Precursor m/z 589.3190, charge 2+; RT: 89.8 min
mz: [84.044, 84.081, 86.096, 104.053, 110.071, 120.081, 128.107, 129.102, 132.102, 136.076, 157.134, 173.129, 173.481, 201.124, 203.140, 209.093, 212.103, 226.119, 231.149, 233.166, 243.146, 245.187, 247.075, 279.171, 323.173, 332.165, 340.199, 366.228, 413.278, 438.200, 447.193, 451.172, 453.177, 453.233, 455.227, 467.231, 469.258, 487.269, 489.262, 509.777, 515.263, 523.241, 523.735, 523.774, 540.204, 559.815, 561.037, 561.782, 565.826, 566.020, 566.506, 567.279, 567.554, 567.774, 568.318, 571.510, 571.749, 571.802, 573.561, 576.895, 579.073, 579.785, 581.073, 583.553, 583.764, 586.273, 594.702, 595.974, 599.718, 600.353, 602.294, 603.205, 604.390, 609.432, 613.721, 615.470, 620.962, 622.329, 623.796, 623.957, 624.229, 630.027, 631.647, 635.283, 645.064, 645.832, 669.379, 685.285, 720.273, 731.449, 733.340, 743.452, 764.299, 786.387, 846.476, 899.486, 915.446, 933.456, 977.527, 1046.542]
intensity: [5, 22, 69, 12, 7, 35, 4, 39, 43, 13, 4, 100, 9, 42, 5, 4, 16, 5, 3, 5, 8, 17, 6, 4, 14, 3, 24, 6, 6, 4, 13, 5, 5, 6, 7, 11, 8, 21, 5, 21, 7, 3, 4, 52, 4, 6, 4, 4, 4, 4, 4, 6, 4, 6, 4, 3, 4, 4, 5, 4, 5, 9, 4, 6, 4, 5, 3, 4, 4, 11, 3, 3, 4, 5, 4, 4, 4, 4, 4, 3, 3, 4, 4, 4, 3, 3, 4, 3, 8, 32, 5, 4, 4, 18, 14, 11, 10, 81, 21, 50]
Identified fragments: 84.081 (Imm-K-NH3), 86.096 (Imm-L/I), 104.053 (Imm-M), 120.081 (Imm-F), 132.102 (y1), 173.129 (a2), 201.124 (b2), 212.103 (internal-PN), 243.146 (internal-NK), 245.187 (y2), 247.075 (internal-MD), 332.165 (b3), 340.199 (internal-PNK), 366.228 (y6(2+)), 447.193 (b4), 455.227 (internal-DPNK), 467.231 (b8(2+)), 487.269 (internal-PNKF), 489.262 (y8(2+)), 515.263 (b9-NH3(2+)), 523.774 (b9(2+)), 600.353 (internal-PNKFL), 731.449 (y6), 786.387 (b7), 846.476 (y7), 915.446 (b8-H2O), 933.456 (b8), 1046.542 (b9)
Peptide call: SLMDPNKFLL - 99%
Calculated monoisotopic mass: 1176.6213 Da
Bond coverage: 6 of 9
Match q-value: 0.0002
Protein match: E3 ubiquitin-protein ligase UBR1 (UBR1, Q8IWV7)
Protein's organism: Homo sapiens
Measured neutral mass: 1176.623 Da

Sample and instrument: The biological material was derived from Homo sapiens. The peptides were analyzed without enzymatic digestion. Fragmentation: HCD; instrument: Orbitrap Fusion.